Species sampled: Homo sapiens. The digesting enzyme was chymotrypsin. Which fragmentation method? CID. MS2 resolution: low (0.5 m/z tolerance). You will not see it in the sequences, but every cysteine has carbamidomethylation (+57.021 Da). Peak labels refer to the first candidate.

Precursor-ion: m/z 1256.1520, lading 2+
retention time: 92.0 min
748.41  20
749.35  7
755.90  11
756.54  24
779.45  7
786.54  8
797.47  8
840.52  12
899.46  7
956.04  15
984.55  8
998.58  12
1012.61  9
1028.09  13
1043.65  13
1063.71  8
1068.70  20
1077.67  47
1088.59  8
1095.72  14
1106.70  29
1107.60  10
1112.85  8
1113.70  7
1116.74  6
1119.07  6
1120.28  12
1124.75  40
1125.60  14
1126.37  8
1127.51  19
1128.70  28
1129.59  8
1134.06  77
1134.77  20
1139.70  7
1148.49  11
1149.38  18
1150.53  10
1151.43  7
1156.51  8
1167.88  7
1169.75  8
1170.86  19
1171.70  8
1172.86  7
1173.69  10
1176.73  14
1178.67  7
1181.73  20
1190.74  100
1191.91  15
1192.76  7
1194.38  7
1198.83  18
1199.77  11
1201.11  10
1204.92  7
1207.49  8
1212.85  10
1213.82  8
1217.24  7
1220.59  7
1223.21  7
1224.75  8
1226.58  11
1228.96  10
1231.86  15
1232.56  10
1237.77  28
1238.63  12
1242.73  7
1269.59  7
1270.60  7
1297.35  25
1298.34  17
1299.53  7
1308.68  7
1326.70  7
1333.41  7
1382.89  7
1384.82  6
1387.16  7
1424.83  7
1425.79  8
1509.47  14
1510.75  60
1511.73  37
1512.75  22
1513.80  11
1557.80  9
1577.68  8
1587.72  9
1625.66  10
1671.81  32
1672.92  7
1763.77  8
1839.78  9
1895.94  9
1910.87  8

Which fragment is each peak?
{"y9": 840.52, "y14": 1384.82, "y19": 1895.94, "b8": 899.46, "b9": 998.58, "b10": 1127.51, "b12": 1326.70, "b14": 1557.80, "b15": 1671.81, "b17": 1839.78, "b18": 1910.87, "b21++": 1077.67, "b22++": 1134.06, "b11-H2O": 1237.77, "b12-H2O": 1308.68, "b23++ or y23-H2O++": 1190.74, "b15 iso1": 1672.92}

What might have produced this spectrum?
LKDCVGPEVEKACANPAAGSVILL (confidence 99%)

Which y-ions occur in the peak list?
y9, y14 and y19.

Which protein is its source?
Phosphoglycerate kinase 1 (PGK1, P00558), residues 96 to 119.

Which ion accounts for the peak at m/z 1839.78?
The ion b17 accounts for m/z 1839.78: the first 17 residues (LKDCVGPEVEKACANPA), charge 1+.

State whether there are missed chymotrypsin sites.
2 in total, after L1 and L23.